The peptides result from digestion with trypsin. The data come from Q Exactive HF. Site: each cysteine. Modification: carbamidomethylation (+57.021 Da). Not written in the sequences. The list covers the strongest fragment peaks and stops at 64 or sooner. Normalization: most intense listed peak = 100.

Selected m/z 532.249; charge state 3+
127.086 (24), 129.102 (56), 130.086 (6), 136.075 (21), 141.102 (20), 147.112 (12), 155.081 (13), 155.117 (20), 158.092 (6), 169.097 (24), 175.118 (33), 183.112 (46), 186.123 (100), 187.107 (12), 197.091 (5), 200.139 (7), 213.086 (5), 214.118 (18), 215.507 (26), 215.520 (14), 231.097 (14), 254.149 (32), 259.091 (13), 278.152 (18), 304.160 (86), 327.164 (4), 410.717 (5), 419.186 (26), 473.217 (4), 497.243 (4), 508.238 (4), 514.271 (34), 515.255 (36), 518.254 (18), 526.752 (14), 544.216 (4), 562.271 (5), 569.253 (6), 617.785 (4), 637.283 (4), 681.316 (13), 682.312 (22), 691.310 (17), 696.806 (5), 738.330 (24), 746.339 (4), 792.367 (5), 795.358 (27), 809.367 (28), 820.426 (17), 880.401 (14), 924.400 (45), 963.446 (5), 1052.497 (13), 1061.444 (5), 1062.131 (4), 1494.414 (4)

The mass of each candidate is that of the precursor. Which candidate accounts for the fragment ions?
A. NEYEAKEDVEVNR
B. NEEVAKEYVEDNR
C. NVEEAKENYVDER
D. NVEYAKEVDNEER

C

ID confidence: 99%
What each peak is:
Imm-Y	136.075
y1-NH3	158.092
y1	175.118
a2	186.123
b2-NH3	197.091
AK internal	200.139
b2	214.118
EE-CO internal	231.097
EE internal	259.091
y2	304.160
b6-H2O 2+	327.164
y3	419.186
y4	518.254
y8 2+	526.752
y9 2+	562.271
y10-H2O 2+	617.785
b11-H2O 2+	637.283
y5	681.316
y11-H2O 2+	682.312
y11 2+	691.310
y6	795.358
y7	924.400
y8	1052.497